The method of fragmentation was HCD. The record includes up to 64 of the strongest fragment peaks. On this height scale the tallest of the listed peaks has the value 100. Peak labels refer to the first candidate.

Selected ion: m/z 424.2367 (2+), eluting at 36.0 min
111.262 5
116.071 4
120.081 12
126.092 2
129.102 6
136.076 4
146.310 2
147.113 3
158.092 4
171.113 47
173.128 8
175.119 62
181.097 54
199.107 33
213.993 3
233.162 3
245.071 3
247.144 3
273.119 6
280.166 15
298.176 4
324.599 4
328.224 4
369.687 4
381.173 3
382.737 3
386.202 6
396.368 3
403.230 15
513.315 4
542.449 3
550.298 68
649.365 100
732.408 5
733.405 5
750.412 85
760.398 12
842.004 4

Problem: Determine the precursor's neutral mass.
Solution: Subtract 1.00728 from the m/z and multiply the result by 2: 846.459 Da.

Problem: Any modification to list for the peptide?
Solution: No reportable modification.

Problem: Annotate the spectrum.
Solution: 120.081 -> imm(F) | 158.092 -> y(1)-NH3 | 171.113 -> a(2) | 175.119 -> y(1) | 181.097 -> b(2)-H2O | 199.107 -> b(2) | 247.144 -> internal-VF | 273.119 -> y(2)-NH3 | 280.166 -> b(3)-H2O | 298.176 -> b(3) | 386.202 -> y(3)-NH3 | 403.230 -> y(3) | 550.298 -> y(4) | 649.365 -> y(5) | 732.408 -> y(6)-H2O | 750.412 -> y(6)

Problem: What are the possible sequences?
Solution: PTVFLDR
How sure: 99%

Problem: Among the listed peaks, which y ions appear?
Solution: y1, y3, y4, y5 and y6.

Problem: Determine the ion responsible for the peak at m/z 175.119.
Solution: That peak, m/z 175.119, is y(1): the last residue (R), charge 1+.